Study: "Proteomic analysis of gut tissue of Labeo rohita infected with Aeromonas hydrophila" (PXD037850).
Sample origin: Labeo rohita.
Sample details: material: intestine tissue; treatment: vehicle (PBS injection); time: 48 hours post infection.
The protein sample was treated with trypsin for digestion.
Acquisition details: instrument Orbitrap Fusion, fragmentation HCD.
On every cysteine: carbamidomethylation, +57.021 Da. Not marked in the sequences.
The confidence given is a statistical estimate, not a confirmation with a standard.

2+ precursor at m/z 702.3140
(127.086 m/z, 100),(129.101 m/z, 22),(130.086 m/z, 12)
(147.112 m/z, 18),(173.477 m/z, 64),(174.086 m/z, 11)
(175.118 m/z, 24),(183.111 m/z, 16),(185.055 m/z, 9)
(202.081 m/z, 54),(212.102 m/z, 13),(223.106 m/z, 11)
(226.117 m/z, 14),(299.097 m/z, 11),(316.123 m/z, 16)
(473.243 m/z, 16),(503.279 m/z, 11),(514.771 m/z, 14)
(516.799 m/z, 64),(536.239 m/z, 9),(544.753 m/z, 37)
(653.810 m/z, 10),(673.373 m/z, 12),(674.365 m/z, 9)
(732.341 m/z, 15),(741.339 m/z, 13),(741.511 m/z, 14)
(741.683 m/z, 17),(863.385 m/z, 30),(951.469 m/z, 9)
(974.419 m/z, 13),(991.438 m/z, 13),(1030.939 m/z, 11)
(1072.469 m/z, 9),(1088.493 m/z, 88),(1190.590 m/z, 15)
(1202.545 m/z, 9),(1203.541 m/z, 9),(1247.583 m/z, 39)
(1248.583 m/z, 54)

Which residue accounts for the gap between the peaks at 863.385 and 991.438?
The gap amounts to 128.053; the matching residue is glutamine (Q) at residue mass 128.059.

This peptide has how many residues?
12 residues long.

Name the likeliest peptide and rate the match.
NSNPQMNDNLEK
How sure: 0.99

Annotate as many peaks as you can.
129.101 y1-H2O
130.086 y1-NH3
147.112 y1
174.086 a2
185.055 b2-NH3
202.081 b2
299.097 b3-NH3
316.123 b3
503.279 y4
536.239 y9-NH3 2+
544.753 y9 2+
732.341 y6
863.385 y7
974.419 y8-NH3
991.438 y8
1088.493 y9
1202.545 y10
1203.541 y10 isotope